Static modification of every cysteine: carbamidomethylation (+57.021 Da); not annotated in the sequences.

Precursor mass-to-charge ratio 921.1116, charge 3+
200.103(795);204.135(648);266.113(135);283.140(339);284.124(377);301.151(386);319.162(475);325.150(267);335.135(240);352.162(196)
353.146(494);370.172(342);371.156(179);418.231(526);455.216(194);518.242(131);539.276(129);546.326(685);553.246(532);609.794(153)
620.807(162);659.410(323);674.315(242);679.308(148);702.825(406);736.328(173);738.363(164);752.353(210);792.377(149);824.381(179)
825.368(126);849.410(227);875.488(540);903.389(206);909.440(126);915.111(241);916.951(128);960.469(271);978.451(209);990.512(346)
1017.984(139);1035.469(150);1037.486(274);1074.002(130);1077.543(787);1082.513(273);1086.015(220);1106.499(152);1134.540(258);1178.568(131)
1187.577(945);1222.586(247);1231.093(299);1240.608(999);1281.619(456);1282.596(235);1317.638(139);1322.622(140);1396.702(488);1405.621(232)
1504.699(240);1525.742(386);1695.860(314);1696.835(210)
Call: QATSPIEDSHGIEGVYSDSEIKVDGK (almost certain)
Modifications: none | Monoisotopic mass: 2760.3090 Da | Matched intensity: 76% | Backbone bonds with an ion: 19 of 25 | Neutral mass: 2760.313 Da | Order not fixed by the main ion series: Q1-A2, P5-I6, G11-I12, G14-V15, S19-E20, G25-K26
Ions assigned: 204.135 -> y2+, 319.162 -> y3+, 418.231 -> y4+, 546.326 -> y5+, 659.410 -> y6+, 875.488 -> y8+, 990.512 -> y9+, 1077.543 -> y10+, 539.276 -> y10++, 1240.608 -> y11+, 620.807 -> y11++, 1396.702 -> y13+, 1525.742 -> y14+, 1695.860 -> y16+, 916.951 -> y17++, 960.469 -> y18++, 1017.984 -> y19++, 1082.513 -> y20++, 1187.577 -> y22++, 1231.093 -> y23++, 1281.619 -> y24++, 200.103 -> b2+, 301.151 -> b3+, 1074.002 -> y20-NH3++, 1178.568 -> y22-H2O++, 283.140 -> b3-H2O+, 284.124 -> b3-NH3+, 370.172 -> b4-H2O+, 371.156 -> b4-NH3+, 824.381 -> b8-H2O+, 825.368 -> b8-NH3+, 553.246 -> b11-H2O++, 609.794 -> b12-H2O++, 674.315 -> b13-H2O++, 1405.621 -> b14-NH3+, 702.825 -> b14-H2O++, 1504.699 -> b15-NH3+, 752.353 -> b15-H2O++, 915.111 -> precursor-H2O+++, 455.216 -> internal-PIED, 679.308 -> internal-PIEDSH

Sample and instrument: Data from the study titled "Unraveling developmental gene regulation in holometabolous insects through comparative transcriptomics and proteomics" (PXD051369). The material is from Bombyx mori. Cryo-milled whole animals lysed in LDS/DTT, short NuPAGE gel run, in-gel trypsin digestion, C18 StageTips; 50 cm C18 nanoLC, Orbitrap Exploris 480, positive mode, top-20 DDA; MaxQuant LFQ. Conditions of this sample: material: whole animal; time: egg, freshly laid (white); stage: egg. Digestion was done with trypsin. Fragmentation by HCD; spectra measured on Orbitrap Exploris 480.